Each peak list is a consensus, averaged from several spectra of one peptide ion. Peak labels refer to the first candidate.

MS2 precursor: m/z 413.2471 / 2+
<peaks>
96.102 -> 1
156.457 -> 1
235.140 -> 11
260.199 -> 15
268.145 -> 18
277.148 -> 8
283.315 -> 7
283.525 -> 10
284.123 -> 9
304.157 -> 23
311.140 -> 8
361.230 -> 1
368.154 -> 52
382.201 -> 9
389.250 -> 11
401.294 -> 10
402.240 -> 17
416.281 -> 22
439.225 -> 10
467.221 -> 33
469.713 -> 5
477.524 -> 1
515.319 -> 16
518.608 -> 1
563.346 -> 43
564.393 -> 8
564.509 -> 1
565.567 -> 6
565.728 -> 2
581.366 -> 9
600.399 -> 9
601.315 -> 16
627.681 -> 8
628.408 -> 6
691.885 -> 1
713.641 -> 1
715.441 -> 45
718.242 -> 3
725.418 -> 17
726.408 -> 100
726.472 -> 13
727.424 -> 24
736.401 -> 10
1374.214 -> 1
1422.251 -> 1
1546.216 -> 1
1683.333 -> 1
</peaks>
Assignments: 416.281 (y4), 563.346 (y5 +F), 726.408 (y6 +Y), 467.221 (b4), 235.140 (a2), 382.201 (a3), 439.225 (a4), 304.157 (internal FGV), 368.154 (internal YFG), 727.424 (y6 isotope)
ID: VYFGVLK - firm, 99%
Formula: C42H64N8O9 | Monoisotopic mass: 824.4796 Da | Explained intensity: 52% | Residues the ladder does not order: V5-K7

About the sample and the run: The sample was prepared from Zea mays. Fragmentation mode: CID.